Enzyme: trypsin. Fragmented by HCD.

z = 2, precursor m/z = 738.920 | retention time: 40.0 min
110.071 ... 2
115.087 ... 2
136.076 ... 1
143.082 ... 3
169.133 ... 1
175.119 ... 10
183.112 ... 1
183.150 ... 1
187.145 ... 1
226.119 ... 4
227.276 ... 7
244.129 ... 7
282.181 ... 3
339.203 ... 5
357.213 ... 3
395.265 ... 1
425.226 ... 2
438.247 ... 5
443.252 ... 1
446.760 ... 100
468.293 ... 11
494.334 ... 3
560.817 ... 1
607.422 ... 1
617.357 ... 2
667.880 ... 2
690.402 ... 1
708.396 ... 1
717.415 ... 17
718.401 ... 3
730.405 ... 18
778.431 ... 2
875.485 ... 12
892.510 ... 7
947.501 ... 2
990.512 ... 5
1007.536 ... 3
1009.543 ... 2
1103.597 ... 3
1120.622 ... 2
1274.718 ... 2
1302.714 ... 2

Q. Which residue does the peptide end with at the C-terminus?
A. R = arginine.

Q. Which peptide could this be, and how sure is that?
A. (carb)-VTIIDPNGRPPVR
Certainty: 85%
Other contenders: something unlisted (confidence 15%)

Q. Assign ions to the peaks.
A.
446.76: y8^2
730.41: p-17^2
875.49: y8-17
468.29: y4
175.12: y1
892.51: y8
244.13: b2
990.51: y9-17
438.25: y8-17^2
339.20: b3-18
226.12: b2-18
1103.60: y10-17
357.21: b3
143.08: b1
1007.54: y9
1302.71: b12
667.88: y12^2
778.43: y7-17
425.23: int PNGR
1009.54: b9
1120.62: y10
115.09: a1
617.36: y11^2
1274.72: a12
560.82: y10^2
443.25: int TIID

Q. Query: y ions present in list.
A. y1, y4, y8, y9, y10, y11 and y12.